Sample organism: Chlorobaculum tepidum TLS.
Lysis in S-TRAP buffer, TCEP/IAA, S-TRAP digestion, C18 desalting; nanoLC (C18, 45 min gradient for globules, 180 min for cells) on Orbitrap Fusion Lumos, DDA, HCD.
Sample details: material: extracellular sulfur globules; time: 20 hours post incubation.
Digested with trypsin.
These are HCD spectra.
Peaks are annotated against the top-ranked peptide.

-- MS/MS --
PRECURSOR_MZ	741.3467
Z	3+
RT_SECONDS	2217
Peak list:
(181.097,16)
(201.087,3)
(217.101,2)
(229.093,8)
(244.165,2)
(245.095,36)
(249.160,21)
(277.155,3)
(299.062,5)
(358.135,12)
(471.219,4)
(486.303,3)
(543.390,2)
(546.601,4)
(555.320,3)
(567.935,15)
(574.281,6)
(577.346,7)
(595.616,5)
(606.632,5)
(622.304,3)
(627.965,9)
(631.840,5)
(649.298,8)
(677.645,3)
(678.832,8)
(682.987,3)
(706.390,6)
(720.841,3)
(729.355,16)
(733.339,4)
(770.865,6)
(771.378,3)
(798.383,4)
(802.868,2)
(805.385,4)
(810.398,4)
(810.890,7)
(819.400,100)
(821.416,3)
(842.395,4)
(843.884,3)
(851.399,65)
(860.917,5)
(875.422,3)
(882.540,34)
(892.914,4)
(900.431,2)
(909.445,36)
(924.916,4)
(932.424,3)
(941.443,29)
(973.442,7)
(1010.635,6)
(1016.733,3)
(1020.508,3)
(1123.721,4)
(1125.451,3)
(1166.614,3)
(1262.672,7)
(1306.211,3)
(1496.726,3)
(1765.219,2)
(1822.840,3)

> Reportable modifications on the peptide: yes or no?
Modified: yes (oxidation on M4 and oxidation on M6).

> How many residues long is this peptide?
Its length is 18 residues.

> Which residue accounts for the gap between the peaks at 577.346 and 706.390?
Measured gap 129.044 versus residue mass 129.043: a match to glutamate (E).

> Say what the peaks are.
577.346: y5; 706.390: y6; 821.416: y7; 678.832: y11(2+); 729.355: y12(2+); 802.868: y13(2+); 851.399: y14(2+); 924.916: y15(2+); 973.442: y16(2+); 649.298: y16(3+); 277.155: b2; 720.841: y12-17(2+); 819.400: y14-64(2+); 842.395: y14-18(2+); 892.914: y15-64(2+); 941.443: y16-64(2+); 249.160: a2

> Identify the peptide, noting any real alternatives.
* LYPM[+15.9949]PM[+15.9949]TSYERDEVFVGR (99%)